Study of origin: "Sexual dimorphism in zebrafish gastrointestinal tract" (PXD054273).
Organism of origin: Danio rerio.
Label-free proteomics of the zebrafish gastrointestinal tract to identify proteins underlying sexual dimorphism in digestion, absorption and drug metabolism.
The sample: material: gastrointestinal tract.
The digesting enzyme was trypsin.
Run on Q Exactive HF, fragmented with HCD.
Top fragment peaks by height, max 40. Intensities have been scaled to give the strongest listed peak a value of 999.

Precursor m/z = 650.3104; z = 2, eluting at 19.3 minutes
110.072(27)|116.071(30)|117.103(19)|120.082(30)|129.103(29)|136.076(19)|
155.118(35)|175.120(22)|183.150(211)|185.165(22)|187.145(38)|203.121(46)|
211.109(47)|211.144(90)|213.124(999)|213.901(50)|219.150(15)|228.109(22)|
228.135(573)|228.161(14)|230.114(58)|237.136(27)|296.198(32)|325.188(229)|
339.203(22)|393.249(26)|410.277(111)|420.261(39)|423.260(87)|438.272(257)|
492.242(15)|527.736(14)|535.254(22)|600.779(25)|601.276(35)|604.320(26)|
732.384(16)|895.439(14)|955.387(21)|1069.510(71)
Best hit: VMSSYQWDRK
Probability: 90%
Modified residues: none
Chemical formula: C57H86N16O17S
Intensity explained: 9%
Taxon: Danio rerio
Neutral mass: 1298.606 Da
Stretches of unproven order: W7-K10
Peak annotations:
110.072(27) = ?|116.071(30) = ?|117.103(19) = ?|120.082(30) = ?|129.103(29) = y1-H2O|136.076(19) = Y immonium|
155.118(35) = ?|175.120(22) = ?|183.150(211) = ?|185.165(22) = ?|187.145(38) = ?|203.121(46) = a2|
211.109(47) = ?|211.144(90) = ?|213.124(999) = ?|213.901(50) = ?|219.150(15) = ?|228.109(22) = ?|
228.135(573) = ?|228.161(14) = ?|230.114(58) = ?|237.136(27) = ?|296.198(32) = ?|325.188(229) = ?|
339.203(22) = ?|393.249(26) = ?|410.277(111) = ?|420.261(39) = ?|423.260(87) = ?|438.272(257) = ?|
492.242(15) = ?|527.736(14) = ?|535.254(22) = y8++|600.779(25) = y9++|601.276(35) = y9++ M+1|604.320(26) = y4|
732.384(16) = y5|895.439(14) = y6|955.387(21) = ?|1069.510(71) = y8